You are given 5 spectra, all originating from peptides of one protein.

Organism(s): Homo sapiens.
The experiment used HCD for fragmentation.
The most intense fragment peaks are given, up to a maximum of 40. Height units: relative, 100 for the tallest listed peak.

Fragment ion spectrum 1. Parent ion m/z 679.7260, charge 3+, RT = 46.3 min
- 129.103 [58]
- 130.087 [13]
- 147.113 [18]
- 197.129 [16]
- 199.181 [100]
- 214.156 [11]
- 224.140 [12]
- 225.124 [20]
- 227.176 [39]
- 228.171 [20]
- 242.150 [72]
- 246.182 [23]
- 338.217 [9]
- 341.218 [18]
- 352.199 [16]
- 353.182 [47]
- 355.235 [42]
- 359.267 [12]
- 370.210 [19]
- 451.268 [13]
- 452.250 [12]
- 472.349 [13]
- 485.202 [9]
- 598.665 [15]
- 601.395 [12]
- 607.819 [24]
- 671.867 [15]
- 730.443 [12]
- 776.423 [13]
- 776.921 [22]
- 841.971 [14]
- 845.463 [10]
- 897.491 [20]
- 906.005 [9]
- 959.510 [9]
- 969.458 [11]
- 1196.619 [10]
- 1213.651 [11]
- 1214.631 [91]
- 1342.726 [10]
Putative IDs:
#1 ILQLQVKPSANDQ[Deamidated]ELLVK: 98%
Peak labels:
m/z 147.113: y1
m/z 246.182: y2
m/z 359.267: y3
m/z 472.349: y4
m/z 601.395: y5
m/z 730.443: y6
m/z 845.463: y7
m/z 959.510: y8
m/z 1214.631: y11
m/z 607.819: y11^2
m/z 1342.726: y12
m/z 671.867: y12^2
m/z 841.971: y15^2
m/z 906.005: y16^2
m/z 227.176: b2
m/z 355.235: b3
m/z 129.103: y1-18
m/z 130.087: y1-17
m/z 228.171: y2-18
m/z 1196.619: y11-18
m/z 776.423: y14-18^2
m/z 776.921: y14-17^2
m/z 897.491: y16-17^2
m/z 199.181: a2
m/z 214.156: int. LQ-28
m/z 242.150: int. LQ
m/z 341.218: int. LQV
m/z 370.210: int. QLQ
m/z 485.202: int. PSAND

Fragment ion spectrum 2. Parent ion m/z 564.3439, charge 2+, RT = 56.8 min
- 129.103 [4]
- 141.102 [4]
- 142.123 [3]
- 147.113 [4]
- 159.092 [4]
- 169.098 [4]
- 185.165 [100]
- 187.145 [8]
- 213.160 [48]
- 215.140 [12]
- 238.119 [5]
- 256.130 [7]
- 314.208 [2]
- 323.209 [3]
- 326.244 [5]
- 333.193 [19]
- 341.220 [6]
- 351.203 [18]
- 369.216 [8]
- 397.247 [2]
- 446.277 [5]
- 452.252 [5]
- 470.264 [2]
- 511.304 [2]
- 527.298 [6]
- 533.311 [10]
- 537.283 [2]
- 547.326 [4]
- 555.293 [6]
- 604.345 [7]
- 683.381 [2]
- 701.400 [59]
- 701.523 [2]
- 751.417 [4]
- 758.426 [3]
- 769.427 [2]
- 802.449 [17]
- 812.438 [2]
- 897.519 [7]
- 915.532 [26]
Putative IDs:
#1 LVLTPASLWK: 99%
Peak labels:
m/z 147.113: y1
m/z 333.193: y2
m/z 446.277: y3
m/z 533.311: y4
m/z 604.345: y5
m/z 701.400: y6
m/z 351.203: y6^2
m/z 802.449: y7
m/z 915.532: y8
m/z 213.160: b2
m/z 326.244: b3
m/z 129.103: y1-18
m/z 897.519: y8-18
m/z 185.165: a2
m/z 141.102: int. PA-28
m/z 169.098: int. PA
m/z 187.145: int. LT-28
m/z 215.140: int. LT
m/z 238.119: int. PAS-18
m/z 256.130: int. PAS
m/z 314.208: int. VLT
m/z 369.216: int. PASL
m/z 555.293: int. PASLW
m/z 159.092: imm(W)

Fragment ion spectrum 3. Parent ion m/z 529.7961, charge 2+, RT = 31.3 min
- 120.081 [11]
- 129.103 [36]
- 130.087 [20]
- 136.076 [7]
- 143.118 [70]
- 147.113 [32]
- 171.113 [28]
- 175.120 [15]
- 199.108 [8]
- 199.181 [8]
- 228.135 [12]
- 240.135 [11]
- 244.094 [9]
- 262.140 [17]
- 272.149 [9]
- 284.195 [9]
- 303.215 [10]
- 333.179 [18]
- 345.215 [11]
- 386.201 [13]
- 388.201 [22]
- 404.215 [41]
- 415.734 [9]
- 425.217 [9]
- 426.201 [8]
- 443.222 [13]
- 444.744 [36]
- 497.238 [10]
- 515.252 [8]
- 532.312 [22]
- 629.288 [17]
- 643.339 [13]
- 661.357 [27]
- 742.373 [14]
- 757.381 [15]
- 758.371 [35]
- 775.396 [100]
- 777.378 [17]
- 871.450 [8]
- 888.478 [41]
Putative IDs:
#1 GLINEKAADK: 99%
Peak labels:
m/z 147.113: y1
m/z 262.140: y2
m/z 333.179: y3
m/z 404.215: y4
m/z 532.312: y5
m/z 661.357: y6
m/z 775.396: y7
m/z 388.201: y7^2
m/z 888.478: y8
m/z 444.744: y8^2
m/z 171.113: b2
m/z 284.195: b3
m/z 129.103: y1-18
m/z 130.087: y1-17
m/z 386.201: y4-18
m/z 643.339: y6-18
m/z 757.381: y7-18
m/z 758.371: y7-17
m/z 871.450: y8-17
m/z 143.118: a2
m/z 228.135: int. IN
m/z 244.094: int. NE

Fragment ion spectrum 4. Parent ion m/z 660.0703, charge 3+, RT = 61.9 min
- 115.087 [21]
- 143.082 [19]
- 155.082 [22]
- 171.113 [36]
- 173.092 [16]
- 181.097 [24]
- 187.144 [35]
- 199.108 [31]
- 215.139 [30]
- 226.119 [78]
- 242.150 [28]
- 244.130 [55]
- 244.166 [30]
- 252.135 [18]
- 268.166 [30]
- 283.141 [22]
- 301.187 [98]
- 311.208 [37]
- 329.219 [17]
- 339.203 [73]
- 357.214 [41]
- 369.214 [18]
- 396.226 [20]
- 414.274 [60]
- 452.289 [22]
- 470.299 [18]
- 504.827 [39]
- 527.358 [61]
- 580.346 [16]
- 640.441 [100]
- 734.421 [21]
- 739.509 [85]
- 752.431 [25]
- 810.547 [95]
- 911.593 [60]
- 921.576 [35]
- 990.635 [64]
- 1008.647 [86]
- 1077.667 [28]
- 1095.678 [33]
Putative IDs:
#1 AATLIQATLSPTAVLILGPK: 99%
Peak labels:
m/z 244.166: y2
m/z 301.187: y3
m/z 414.274: y4
m/z 527.358: y5
m/z 640.441: y6
m/z 739.509: y7
m/z 810.547: y8
m/z 911.593: y9
m/z 1008.647: y10
m/z 504.827: y10^2
m/z 1095.678: y11
m/z 143.082: b2
m/z 244.130: b3
m/z 357.214: b4
m/z 470.299: b5
m/z 990.635: y10-18
m/z 1077.667: y11-18
m/z 226.119: b3-18
m/z 339.203: b4-18
m/z 452.289: b5-18
m/z 580.346: b6-18
m/z 752.431: b8-18
m/z 115.087: a2
m/z 329.219: a4
m/z 155.082: int. GP
m/z 171.113: int. AV
m/z 173.092: int. AT
m/z 181.097: int. PT-18
m/z 187.144: int. TL-28
m/z 199.108: int. PT
m/z 215.139: int. TL
m/z 242.150: int. IQ
m/z 268.166: int. LGP
m/z 369.214: int. PTAV

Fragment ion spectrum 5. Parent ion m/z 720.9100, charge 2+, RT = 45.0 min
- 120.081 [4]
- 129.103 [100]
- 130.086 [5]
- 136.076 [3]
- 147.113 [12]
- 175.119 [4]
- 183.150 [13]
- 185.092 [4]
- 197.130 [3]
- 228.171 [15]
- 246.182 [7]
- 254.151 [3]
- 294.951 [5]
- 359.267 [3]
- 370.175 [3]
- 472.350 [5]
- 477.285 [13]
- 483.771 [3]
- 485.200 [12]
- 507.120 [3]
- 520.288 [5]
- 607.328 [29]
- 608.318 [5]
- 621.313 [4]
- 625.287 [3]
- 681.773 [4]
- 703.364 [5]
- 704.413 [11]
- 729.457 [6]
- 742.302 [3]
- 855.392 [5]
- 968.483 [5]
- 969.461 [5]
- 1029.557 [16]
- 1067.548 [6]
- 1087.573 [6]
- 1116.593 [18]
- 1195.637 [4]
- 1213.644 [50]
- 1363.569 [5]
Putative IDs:
#1 VKPSANDQELLVK: 99%
Peak labels:
m/z 147.113: y1
m/z 246.182: y2
m/z 359.267: y3
m/z 472.350: y4
m/z 729.457: y6
m/z 1029.557: y9
m/z 1116.593: y10
m/z 1213.644: y11
m/z 607.328: y11^2
m/z 228.171: b2
m/z 969.461: b9
m/z 1195.637: b11
m/z 129.103: y1-18
m/z 130.086: y1-17
m/z 185.092: int. PS
m/z 370.175: int. PSAN
m/z 485.200: int. PSAND

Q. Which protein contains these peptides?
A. BPI fold-containing family B member 1 (BPIFB1, Q8TDL5).

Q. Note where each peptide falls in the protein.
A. AATLIQATLSPTAVLILGPK (15-34), ILQLQVKPSANDQELLVK (94-111), VKPSANDQELLVK (99-111), GLINEKAADK (322-331), LVLTPASLWK (468-477).

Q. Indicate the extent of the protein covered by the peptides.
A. 58 of 484 residues, which is 12%.